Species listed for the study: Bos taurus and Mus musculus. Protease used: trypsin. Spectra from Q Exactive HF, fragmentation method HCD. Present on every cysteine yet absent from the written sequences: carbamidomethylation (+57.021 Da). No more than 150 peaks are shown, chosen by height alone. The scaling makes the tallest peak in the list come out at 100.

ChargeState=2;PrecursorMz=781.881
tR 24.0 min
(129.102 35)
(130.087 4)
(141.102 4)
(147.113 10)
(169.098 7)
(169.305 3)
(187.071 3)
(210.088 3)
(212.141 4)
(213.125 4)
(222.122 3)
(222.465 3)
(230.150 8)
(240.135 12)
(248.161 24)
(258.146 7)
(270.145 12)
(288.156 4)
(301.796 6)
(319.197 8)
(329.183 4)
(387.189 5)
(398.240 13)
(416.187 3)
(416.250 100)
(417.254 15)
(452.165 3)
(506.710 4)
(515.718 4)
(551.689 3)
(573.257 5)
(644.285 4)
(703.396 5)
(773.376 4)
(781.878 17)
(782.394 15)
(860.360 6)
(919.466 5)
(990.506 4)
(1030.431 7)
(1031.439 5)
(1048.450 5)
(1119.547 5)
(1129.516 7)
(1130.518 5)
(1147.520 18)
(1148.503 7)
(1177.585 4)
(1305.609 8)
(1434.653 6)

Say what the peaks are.
- y4, 416.250
- y1-H2O, 129.102
- y2, 248.161
- b11, 1147.520
- prec^2, 781.878
- y4 13C, 417.254
- y4-H2O, 398.240
- internal-PAT, 270.145
- b2-H2O, 240.135
- y1, 147.113
- y13, 1305.609
- a2, 230.150
- y3, 319.197
- b11-H2O, 1129.516
- internal-PA, 169.098
- b2, 258.146
- b10-H2O, 1030.431
- y14, 1434.653
- b8, 860.360
- b3, 387.189
- b11-H2O 13C, 1130.518
- b5, 573.257
- b10, 1048.450
- b10-H2O 13C, 1031.439
- y11, 1119.547
- y7, 703.396
- y9, 919.466
- y10, 990.506
- prec-NH3^2, 773.376
- y1-NH3, 130.087
- b10-H2O^2, 515.718
- b6, 644.285
- internal-STV, 288.156
- internal-PA-CO, 141.102
- internal-EG, 187.071

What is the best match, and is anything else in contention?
{"KEEGEATN(+0.98)STVPATK": "98%"}

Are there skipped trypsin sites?
The missed-cleavage count is 1, with no cut after K1.

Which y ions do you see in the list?
y1, y2, y3, y4, y7, y9, y10, y11, y13 and y14.

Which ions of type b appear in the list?
b2, b3, b5, b6, b8, b10 and b11.

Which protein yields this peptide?
Cyclic nucleotide-gated channel beta-1 (Cngb1, E1AZ71, Mus musculus), residues 524 to 538.